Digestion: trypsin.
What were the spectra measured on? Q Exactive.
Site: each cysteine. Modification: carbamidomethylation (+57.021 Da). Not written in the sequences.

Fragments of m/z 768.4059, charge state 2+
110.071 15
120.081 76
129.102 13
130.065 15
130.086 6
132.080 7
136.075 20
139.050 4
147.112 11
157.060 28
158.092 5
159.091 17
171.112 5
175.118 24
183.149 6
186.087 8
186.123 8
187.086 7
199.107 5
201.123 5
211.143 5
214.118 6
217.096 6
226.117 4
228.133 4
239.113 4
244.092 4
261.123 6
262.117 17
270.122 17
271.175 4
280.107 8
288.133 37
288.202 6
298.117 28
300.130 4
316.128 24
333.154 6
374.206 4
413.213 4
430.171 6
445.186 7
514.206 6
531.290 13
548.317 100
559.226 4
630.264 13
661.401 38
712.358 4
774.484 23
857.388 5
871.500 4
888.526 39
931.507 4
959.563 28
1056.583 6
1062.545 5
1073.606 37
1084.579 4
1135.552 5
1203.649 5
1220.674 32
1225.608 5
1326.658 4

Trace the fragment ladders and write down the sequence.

The precursor at m/z 768.4059 with charge 2+ has a neutral mass of 1534.797 Da.

y ladder as read from the C-terminus, with water plus a proton (19.018) as the base:
y1 175.118: +156.100 = R
y2 288.202: +113.084 = L/I
y4 548.317: +260.115 = perhaps L/I + M(+15.99), or P + Y (order unknown)
y5 661.401: +113.084 = L/I
y6 774.484: +113.083 = L/I
y7 888.526: +114.042 = N
y8 959.563: +71.037 = A
y9 1073.606: +114.043 = N
y10 1220.674: +147.068 = F
MH+ exceeds the last y ion by 315.13, corresponding to perhaps E + W (order unknown)

That gives <315.13>FNANLL<260.115>LR; these steps do not settle the rest. Read L as L or I.

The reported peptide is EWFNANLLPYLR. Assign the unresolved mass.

315.13 = EW (calculated 315.122)
260.115 = PY (calculated 260.116)
Total: 1534.793 Da calculated, 1534.797 Da from the precursor.

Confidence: near certain, 99%
Labelled peaks: y1 = 175.118, y2 = 288.202, y4 = 548.317, y5 = 661.401, y6 = 774.484, y7 = 888.526, y8 = 959.563, y9 = 1073.606, y10 = 1220.674, b2 = 316.128, y1-NH3 = 158.092, y2-NH3 = 271.175, y4-NH3 = 531.290, y7-NH3 = 871.500, y9-NH3 = 1056.583, y10-NH3 = 1203.649, b2-H2O = 298.117, b3-H2O = 445.186, b4-H2O = 559.226, b5-H2O = 630.264, b7-H2O = 857.388, a2 = 288.133, LP-CO internal = 183.149, NA internal = 186.087, LP internal = 211.143, NL internal = 228.133, PY internal = 261.123, FN internal = 262.117, NAN internal = 300.130, FNA internal = 333.154, LPY internal = 374.206, NANL internal = 413.213, immonium F = 120.081, immonium Y = 136.075, immonium W = 159.091